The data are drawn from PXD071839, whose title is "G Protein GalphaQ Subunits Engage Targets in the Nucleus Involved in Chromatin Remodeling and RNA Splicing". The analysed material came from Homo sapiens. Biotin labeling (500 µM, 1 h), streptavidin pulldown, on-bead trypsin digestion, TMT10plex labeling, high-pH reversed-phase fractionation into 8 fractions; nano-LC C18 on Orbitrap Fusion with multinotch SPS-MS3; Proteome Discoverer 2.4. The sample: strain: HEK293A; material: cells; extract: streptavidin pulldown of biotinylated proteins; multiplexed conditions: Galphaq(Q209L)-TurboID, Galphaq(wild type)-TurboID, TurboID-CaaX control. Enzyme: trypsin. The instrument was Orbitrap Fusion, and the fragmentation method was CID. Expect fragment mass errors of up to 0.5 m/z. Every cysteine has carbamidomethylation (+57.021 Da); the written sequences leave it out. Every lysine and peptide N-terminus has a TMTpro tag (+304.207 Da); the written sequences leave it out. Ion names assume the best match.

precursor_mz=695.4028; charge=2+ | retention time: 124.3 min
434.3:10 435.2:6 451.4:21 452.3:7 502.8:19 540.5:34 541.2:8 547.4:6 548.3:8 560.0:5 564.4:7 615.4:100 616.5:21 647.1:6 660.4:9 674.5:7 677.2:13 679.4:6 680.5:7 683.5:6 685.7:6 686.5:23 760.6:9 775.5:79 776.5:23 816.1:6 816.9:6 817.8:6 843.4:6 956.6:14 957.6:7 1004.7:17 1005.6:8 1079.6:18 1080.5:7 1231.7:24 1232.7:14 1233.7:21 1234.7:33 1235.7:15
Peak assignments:
ion	m/z
y6	615.4
y8 +LD	843.4
y9 +L	956.6
b1 +E	434.3
b2 +L	547.4
b3 +L	660.4
b4 +D	775.5
parent-H2O^2	686.5
y6 M+1	616.5
b4 M+1	776.5
y9 M+1	957.6
Sequence: ELLDVGNIGR (confidence 90%)
Mods: only the fixed ones
Calculated mass: 1388.7948 Da
Error: -2.7 ppm
Explained intensity: 46%
Cleavages seen: 4 of 9
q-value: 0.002
Source protein: 1-phosphatidylinositol 4,5-bisphosphate phosphodiesterase beta-1 (PLCB1, Q9NQ66)
Precursor neutral mass: 1388.791 Da